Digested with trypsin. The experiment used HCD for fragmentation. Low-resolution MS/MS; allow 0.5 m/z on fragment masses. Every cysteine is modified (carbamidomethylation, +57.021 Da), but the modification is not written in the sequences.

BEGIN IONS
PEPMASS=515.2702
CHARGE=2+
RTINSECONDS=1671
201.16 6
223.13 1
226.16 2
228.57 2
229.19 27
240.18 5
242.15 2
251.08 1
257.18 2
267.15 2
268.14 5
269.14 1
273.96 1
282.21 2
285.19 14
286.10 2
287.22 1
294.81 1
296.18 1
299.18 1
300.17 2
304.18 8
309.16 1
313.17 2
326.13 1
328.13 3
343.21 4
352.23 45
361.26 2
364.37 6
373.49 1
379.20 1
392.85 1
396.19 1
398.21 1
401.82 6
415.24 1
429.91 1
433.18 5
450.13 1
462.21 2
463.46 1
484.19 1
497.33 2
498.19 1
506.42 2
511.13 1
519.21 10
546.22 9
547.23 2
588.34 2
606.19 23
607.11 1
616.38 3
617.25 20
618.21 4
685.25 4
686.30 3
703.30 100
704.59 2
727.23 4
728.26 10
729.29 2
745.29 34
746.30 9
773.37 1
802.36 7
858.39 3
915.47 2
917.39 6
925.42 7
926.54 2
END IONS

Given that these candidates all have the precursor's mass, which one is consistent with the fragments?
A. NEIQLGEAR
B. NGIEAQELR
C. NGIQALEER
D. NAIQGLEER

NGIQALEER, choice C.

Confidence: 99%
What each peak is: b3-NH3+ (268.14) | b3+ (285.19) | y2+ (304.18) | y3+ (433.18) | precursor-H2O++ (506.42) | y4+ (546.22) | y4+ 13C (547.23) | y5+ (617.25) | y5+ 13C (618.21) | y6-NH3+ (728.26) | y6-NH3+ 13C (729.29) | y6+ (745.29) | y6+ 13C (746.30) | y7+ (858.39)